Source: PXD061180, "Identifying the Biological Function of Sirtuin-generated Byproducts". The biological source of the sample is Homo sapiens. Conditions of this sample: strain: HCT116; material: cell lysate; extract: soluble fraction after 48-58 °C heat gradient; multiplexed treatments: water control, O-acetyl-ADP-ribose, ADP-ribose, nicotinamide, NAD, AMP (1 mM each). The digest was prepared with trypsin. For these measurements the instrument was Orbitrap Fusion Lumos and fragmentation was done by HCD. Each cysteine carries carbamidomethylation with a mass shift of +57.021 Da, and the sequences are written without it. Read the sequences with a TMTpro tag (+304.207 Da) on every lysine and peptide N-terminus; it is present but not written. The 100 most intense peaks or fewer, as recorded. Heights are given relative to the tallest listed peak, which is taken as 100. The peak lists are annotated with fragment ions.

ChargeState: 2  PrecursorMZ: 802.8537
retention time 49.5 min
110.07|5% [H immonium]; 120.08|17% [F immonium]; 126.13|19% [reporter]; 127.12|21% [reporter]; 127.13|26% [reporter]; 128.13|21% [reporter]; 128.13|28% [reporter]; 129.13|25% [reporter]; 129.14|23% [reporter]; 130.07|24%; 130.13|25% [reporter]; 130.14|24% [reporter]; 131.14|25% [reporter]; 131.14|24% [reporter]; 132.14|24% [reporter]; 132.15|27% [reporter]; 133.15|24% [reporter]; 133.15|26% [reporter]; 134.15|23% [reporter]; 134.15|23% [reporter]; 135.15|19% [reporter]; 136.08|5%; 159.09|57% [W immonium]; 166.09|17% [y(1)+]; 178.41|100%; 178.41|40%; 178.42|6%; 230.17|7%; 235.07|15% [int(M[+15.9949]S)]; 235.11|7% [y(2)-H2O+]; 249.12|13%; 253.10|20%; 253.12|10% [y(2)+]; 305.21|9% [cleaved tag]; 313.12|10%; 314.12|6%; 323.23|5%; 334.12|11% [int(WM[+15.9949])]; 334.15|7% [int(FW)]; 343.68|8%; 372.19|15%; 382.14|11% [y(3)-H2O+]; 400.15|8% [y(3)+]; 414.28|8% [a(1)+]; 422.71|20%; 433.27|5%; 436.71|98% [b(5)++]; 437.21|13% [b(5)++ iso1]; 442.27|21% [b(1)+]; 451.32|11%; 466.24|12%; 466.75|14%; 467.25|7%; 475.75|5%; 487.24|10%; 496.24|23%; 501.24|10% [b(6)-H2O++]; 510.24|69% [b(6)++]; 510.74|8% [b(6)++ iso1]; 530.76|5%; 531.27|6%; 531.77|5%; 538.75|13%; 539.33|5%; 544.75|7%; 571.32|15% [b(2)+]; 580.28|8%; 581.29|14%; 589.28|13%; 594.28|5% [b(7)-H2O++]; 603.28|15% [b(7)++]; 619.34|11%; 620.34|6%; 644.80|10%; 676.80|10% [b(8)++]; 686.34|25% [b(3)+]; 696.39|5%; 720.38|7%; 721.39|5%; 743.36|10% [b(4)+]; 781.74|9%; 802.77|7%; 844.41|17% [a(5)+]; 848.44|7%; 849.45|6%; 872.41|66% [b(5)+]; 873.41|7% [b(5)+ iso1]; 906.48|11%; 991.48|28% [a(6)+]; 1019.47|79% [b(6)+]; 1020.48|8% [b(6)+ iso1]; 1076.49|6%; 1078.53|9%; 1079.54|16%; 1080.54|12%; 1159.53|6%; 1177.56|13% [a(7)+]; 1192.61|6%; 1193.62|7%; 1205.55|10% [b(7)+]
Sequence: HEDGEFWM[+15.9949]SF 99%
Formula: C67[13C]7H98N14[15N]2O22S
Share of listed intensity explained: 66%
Observed mass: 1603.693 Da